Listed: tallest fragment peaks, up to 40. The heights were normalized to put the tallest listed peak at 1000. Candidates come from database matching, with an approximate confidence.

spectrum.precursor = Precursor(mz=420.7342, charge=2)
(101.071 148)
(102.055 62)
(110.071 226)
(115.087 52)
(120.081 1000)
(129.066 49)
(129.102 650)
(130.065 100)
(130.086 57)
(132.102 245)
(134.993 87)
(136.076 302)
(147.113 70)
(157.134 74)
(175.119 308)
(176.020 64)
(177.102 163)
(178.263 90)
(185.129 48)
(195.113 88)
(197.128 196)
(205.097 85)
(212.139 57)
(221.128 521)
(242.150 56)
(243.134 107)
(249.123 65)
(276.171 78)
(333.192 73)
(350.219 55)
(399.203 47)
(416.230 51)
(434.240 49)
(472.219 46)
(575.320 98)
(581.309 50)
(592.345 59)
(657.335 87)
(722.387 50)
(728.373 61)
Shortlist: {"TFKGFQI": "95%"}
Calculated monoisotopic mass: 839.4541 Da
Error: -0.3 ppm
Taxon: Homo sapiens
Peak labels:
| m/z | ion |
|---|---|
| 132.102 | y1 |
| 592.345 | y5 |
| 249.123 | b2 |
| 434.240 | b4 |
| 581.309 | b5 |
| 242.150 | y2-H2O |
| 243.134 | y2-NH3 |
| 575.320 | y5-NH3 |
| 722.387 | y6-NH3 |
| 416.230 | b4-H2O |
| 221.128 | a2 |
| 333.192 | FKG internal |
| 101.071 | immonium Q |
| 120.081 | immonium F |

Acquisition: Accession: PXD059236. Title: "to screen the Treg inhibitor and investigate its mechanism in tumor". Organism(s): Homo sapiens. Sample conditions: strain: HEK293T expressing RUNX1-Clu-Myc; genotype: overexpression of RUNX1-Clu-Myc; treatment: MG132 then Lanatoside C; dose: MG132 5 µM; time: MG132 1 h, then Lanatoside C 6 h. Digested with trypsin. Measured on Orbitrap Fusion Lumos (HCD).